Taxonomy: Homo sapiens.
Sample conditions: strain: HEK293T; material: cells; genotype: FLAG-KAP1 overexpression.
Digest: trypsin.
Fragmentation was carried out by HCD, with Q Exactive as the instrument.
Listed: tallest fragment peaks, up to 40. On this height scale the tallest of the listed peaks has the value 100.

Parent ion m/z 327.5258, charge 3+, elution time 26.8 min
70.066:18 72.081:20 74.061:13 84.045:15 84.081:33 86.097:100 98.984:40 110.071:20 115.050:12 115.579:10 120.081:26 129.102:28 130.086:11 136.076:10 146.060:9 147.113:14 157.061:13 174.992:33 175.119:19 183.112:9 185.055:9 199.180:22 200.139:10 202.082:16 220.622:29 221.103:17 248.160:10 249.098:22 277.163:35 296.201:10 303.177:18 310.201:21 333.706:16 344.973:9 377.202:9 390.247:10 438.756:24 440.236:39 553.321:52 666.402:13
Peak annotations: y1+ +R 175.12, y2+ +Q 303.18, y3+ +H 440.24, y3++ 220.62, y4+ +I 553.32, y4++ 277.16, y5+ +I 666.40, y5++ 333.71, y6++ +L 390.25, b2+ +SN 202.08, y7-NH3++ 438.76, b2-NH3+ 185.06, immonium Q-NH3 84.05, immonium L/I 86.10, immonium H 110.07
Match: SNLIIHQR (prob. 50%) / SNLILHQR (prob. 50%)
Mass alone cannot separate the I and L versions.